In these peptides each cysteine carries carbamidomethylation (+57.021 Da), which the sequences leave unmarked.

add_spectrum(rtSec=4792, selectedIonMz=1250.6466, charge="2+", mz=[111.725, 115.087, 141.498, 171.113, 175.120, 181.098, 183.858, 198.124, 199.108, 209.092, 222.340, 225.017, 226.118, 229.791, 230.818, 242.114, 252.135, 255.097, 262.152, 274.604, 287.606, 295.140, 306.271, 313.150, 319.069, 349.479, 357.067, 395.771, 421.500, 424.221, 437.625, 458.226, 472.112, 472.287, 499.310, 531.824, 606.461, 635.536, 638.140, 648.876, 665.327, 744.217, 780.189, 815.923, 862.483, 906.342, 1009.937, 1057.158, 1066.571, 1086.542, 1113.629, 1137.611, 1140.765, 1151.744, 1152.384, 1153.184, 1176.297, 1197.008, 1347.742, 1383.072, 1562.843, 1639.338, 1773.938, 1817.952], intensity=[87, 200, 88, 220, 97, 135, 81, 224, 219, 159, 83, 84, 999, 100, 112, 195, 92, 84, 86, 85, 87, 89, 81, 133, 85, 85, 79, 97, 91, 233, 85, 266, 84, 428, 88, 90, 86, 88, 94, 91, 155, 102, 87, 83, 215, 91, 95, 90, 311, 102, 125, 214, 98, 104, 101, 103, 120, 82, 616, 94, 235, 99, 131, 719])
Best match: STAPTPQPGTGGTPLAGFGYGLPISR
Confidence: probable
Theoretical neutral mass: 2499.2758 Da | Mass error: +1.1 ppm | Intensity explained: 39% | Cleavages seen: 10 of 25 | Taxon: Homo sapiens | Precursor neutral mass: 2499.279 Da
Ions assigned: 175.12 (y1), 242.11 (b3-H2O), 262.15 (y2), 313.15 (internal PGTG), 424.22 (internal PTPQ), 458.23 (b5), 472.29 (y4), 665.33 (b7-H2O), 862.48 (y8), 1066.57 (y10), 1137.61 (y11), 1347.74 (y13), 1562.84 (y16), 1817.95 (y19)

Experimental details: The sample material stems from Homo sapiens. Sample details: clinical group: histologically normal; time: adult; material: heart; extract: basic reversed-phase peptide fractionation; method: basic reversed-phase fractionation, LTQ Orbitrap Elite; fraction: 01. Fragment ions were generated by HCD.